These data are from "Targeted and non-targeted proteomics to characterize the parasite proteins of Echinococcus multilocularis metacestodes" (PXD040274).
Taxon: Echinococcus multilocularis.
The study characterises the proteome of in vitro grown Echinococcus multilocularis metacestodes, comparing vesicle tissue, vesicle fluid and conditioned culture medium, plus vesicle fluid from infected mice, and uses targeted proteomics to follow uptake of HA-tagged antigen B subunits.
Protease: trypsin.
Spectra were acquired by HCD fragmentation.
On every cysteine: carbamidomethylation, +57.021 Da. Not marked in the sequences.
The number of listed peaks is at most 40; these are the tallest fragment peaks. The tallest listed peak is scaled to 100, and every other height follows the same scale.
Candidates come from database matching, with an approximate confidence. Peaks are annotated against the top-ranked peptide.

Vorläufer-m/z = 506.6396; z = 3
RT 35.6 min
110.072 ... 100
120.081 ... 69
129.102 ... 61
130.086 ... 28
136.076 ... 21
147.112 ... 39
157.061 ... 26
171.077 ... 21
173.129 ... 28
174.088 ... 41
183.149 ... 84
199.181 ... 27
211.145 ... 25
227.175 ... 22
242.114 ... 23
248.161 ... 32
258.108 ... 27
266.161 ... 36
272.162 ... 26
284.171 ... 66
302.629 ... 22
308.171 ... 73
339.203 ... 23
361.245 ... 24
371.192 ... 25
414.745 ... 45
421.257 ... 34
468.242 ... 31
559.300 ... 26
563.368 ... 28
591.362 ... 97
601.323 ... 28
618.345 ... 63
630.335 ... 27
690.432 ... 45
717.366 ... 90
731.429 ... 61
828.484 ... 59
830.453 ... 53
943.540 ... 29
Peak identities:
y(1): 147.112
y(2): 248.161
y(3): 361.245
y(5): 618.345
y(6): 731.429
y(7): 828.484
y(7)^2: 414.745
b(3): 308.171
b(4): 421.257
b(6): 591.362
b(7): 690.432
y(1)-18: 129.102
y(1)-17: 130.086
y(5)-17: 601.323
a(6): 563.368
PL-28 internal: 183.149
LL-28 internal: 199.181
PL internal: 211.145
LL internal: 227.175
QE internal: 258.108
PLQ internal: 339.203
LQE internal: 371.192
imm(H): 110.072
Putative IDs:
* VAHLLGVPLQELTK: secure
Chemical formula: C70H120N18O19
Calculated monoisotopic mass: 1516.8977 Da
Mass error: -0.5 ppm
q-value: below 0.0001
Organism: Echinococcus multilocularis
Order not shown by the fragments: V1-H3, L5-G6, Q10-E11
Another precursor seems to contribute: NSTSALLLSAFQHK/3 at m/z 506.28, with y(2) 284.171, y(4) 559.300, y(5) 630.335, y(6) 717.366, y(7) 830.453, y(8) 943.540